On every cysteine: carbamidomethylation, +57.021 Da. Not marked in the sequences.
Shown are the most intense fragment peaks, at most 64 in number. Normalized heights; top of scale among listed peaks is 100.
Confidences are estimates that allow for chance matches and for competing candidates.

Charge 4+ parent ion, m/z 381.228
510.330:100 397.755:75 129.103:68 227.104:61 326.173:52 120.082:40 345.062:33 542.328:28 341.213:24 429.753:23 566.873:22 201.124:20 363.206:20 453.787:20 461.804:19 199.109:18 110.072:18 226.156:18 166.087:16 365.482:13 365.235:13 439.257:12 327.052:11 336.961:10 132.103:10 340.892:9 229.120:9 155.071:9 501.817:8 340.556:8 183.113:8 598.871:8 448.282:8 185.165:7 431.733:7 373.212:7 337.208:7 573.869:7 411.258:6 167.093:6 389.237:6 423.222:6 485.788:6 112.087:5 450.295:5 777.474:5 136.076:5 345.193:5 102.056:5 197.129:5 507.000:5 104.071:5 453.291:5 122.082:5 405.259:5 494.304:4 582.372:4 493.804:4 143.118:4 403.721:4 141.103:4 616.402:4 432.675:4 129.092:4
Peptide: PEVLPKPRM(ox)RGLL, strong
Elemental formula: C68H120N20O17S
Organism: Homo sapiens
Neutral mass: 1520.883 Da
Peak assignments:
102.06  immonium E
112.09  immonium R-NH3
132.10  y1
199.11  a2
227.10  b2
326.17  b3
397.76  y7-CH4SO 2+
429.75  y7 2+
439.26  b4
461.80  y8-CH4SO 2+
493.80  y8 2+
494.30  y8 2+ isotope
510.33  y9-CH4SO 2+
542.33  y9 2+
566.87  y10-CH4SO 2+
598.87  y10 2+

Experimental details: The analysed material came from Homo sapiens. enzyme=chymotrypsin. Data acquired on Orbitrap Fusion Lumos.